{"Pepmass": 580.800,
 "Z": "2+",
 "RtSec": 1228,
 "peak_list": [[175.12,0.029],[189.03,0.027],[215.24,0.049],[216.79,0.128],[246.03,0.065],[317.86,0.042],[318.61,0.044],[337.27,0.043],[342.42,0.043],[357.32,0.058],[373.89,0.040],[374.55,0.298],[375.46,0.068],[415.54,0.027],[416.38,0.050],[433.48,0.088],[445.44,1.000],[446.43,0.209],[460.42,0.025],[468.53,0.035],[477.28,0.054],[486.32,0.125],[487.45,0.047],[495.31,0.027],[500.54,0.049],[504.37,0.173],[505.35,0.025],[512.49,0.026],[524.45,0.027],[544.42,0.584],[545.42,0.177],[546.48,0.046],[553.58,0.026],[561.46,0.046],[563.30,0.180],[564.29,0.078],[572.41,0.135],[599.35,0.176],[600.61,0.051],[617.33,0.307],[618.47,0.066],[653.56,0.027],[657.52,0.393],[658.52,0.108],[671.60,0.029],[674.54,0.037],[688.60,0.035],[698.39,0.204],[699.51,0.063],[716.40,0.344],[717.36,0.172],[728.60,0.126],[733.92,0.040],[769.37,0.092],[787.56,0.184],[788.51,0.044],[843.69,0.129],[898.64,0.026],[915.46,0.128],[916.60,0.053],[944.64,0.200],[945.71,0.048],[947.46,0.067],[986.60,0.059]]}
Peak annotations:
175.12	y1 +R
374.55	y3 +QA
445.44	y4 +A
544.42	y5 +V
657.52	y6 +L
728.60	y7 +A
843.69	y8 +D
944.64	y9 +T
433.48	b4
504.37	b5 +A
617.33	b6 +L
716.40	b7 +V
787.56	b8 +A
915.46	b9 +Q
986.60	b10 +A
357.32	y3-NH3
486.32	b5-H2O
599.35	b6-H2O
698.39	b7-H2O
769.37	b8-H2O
898.64	b9-NH3
375.46	y3 iso1
446.43	y4 iso1
487.45	b5-H2O iso1
505.35	b5 iso1
545.42	y5 iso1
618.47	b6 iso1
658.52	y6 iso1
699.51	b7-H2O iso1
717.36	b7 iso1
788.51	b8 iso1
916.60	b9 iso1
945.71	y9 iso1
Sequences that fit:
#1 SETDALVAQAR 99%
Calculated mass: 1159.5833 Da
Matched intensity: 78%
Bonds covered: 9 of 10
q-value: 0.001
Protein's organism: Streptomyces lividans
Measured neutral mass: 1159.585 Da
Order taken from the database: S1-E2

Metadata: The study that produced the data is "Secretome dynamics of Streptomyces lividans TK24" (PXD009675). The sample was sourced from Streptomyces lividans TK24. The study follows how the secreted proteome of Streptomyces lividans TK24 changes with growth medium and growth phase. Cultures were grown in minimal medium, minimal medium with casamino acids, nutrient broth or phage medium. Culture supernatants were sampled in mid-log, late-log and stationary phase, with biological replicates. Sample conditions: strain: TK24; material: culture supernatant (secretome); medium: minimal medium; time: late-log exponential phase; method: in-solution digestion. Cleaved with trypsin. The technique used to fragment the peptides was CID. The fragment scans are low resolution (about ±0.5 m/z).